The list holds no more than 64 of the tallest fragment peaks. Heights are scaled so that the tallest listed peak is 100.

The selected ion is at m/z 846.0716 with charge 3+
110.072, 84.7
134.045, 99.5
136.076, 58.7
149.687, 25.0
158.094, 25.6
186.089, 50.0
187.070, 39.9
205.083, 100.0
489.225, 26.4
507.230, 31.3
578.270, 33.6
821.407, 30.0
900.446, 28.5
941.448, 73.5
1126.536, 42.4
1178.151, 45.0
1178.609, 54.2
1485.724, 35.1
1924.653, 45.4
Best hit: ANPSHASLYNALQDVLHSVQGEAD
Match confidence: highly likely
PTMs: none; Cleavages seen: 7 of 23; Measured neutral mass: 2535.193 Da
Fragment matches:
  110.07 Imm-H
  134.05 y1
  136.08 Imm-Y
  158.09 a2
  186.09 b2
  187.07 y2-H2O
  205.08 y2
  489.23 b5-H2O
  507.23 b5
  578.27 b6
  941.45 b9
  1126.54 b11

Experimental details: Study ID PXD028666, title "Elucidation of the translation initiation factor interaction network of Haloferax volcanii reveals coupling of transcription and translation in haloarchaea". Derived from Haloferax volcanii. Recorded for this sample: material: cytoplasmic extract, nickel affinity eluate; extract: His6-tag co-affinity isolation, tryptic digest. Enzyme used for proteolysis: trypsin. Fragmentation was carried out by HCD, with LTQ Orbitrap Velos as the instrument.